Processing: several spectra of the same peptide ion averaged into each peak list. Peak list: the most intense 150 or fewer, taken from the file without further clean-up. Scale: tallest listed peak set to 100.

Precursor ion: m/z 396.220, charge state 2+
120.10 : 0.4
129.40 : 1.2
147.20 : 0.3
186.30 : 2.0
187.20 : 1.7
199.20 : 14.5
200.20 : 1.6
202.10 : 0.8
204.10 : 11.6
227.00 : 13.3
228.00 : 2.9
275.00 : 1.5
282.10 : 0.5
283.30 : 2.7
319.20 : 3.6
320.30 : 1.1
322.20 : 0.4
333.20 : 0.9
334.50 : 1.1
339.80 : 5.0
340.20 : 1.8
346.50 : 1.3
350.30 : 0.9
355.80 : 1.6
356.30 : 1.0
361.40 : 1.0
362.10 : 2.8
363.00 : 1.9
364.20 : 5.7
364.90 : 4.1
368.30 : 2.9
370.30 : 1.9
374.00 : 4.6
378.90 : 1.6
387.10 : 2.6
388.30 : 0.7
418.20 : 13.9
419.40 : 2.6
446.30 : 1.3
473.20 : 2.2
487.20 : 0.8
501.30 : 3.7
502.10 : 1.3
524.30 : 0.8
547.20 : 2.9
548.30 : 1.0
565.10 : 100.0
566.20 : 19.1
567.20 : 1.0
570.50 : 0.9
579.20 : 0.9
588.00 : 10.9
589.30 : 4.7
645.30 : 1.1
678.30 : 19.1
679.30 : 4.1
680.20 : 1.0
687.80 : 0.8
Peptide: ILM(ox)VDGK [0.99]
PTMs: oxidation on M3
Monoisotopic mass: 790.4259 Da
Matched intensity: 78%
Source protein: Small ribosomal subunit protein uS7 (rpsG, P02359)
Species: Escherichia coli
Residues whose order the peaks leave open: G6-K7
Peaks accounted for: 199.20: a2, 204.10: y2, 227.00: b2, 283.30: y5++, 319.20: y3, 339.80: y6++, 374.00: b3, 387.10: parent-H2O++, 418.20: y4, 419.40: y4 isotope, 473.20: b4, 547.20: y5-H2O, 548.30: y5-H2O isotope, 565.10: y5, 566.20: y5 isotope, 588.00: b5, 678.30: y6, 679.30: y6 isotope

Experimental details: Source organism: Escherichia coli. These are CID spectra. Fragment masses are of low resolution, good to about 0.5 m/z.